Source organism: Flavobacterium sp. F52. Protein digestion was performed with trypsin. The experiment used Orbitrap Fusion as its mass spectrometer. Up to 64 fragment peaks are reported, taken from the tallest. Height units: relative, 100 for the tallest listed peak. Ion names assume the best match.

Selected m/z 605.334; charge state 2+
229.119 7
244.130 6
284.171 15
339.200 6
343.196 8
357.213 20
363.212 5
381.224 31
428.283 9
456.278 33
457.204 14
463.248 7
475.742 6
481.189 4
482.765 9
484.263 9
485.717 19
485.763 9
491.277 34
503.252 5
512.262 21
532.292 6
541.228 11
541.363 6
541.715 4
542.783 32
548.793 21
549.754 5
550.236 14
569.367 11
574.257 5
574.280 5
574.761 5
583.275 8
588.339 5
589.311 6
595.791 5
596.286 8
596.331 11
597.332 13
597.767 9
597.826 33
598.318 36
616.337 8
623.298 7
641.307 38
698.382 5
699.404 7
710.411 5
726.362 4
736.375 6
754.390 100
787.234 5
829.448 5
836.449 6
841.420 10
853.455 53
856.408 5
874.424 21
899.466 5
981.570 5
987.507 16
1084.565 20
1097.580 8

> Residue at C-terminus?
Lysine, written K.

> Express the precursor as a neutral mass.
Result 1208.653 Da; calc: (m/z − 1.00728) × 2.

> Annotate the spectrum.
284.171 [y2] | 381.224 [y3] | 512.262 [y4] | 641.307 [y5] | 754.390 [y6] | 853.455 [y7] | 981.570 [y8] | 491.277 [y8^2+] | 548.793 [y9^2+] | 229.119 [b2] | 357.213 [b3] | 456.278 [b4] | 569.367 [b5] | 829.448 [b7] | 532.292 [b9^2+] | 363.212 [y3-18] | 623.298 [y5-18] | 736.375 [y6-18] | 482.765 [y8-17^2+] | 339.200 [b3-18] | 428.283 [a4] | 596.331 [parent-18^2+] | 244.130 [internal DK] | 343.196 [internal DKV]

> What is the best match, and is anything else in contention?
IDKVIEMPHK
Assignment confidence: 0.99